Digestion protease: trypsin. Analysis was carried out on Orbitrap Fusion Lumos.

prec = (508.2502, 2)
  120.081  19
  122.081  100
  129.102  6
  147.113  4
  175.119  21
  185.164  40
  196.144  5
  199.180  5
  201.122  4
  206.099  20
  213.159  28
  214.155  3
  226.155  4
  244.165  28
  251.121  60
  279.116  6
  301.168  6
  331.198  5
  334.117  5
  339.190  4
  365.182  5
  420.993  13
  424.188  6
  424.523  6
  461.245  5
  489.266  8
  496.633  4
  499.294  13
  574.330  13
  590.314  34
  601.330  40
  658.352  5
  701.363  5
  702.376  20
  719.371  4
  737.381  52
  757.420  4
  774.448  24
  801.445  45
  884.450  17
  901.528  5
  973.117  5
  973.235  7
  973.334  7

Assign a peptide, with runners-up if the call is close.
{"MFFTASSPK": "99%"}

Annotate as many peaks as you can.
m/z 147.113: y1
m/z 244.165: y2
m/z 331.198: y3
m/z 489.266: y5
m/z 590.314: y6
m/z 737.381: y7
m/z 884.450: y8
m/z 279.116: b2
m/z 129.102: y1-H2O
m/z 226.155: y2-H2O
m/z 719.371: y7-H2O
m/z 251.121: a2
m/z 120.081: immonium F

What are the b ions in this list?
b2.

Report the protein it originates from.
DNA topoisomerase 2 (SS50377_13891, V6LMQ8), residues 250 to 258.

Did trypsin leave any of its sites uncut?
Zero.

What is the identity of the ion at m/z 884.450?
Ion y8 is the peak at m/z 884.450: the last 8 residues (FFTASSPK), charge 1+.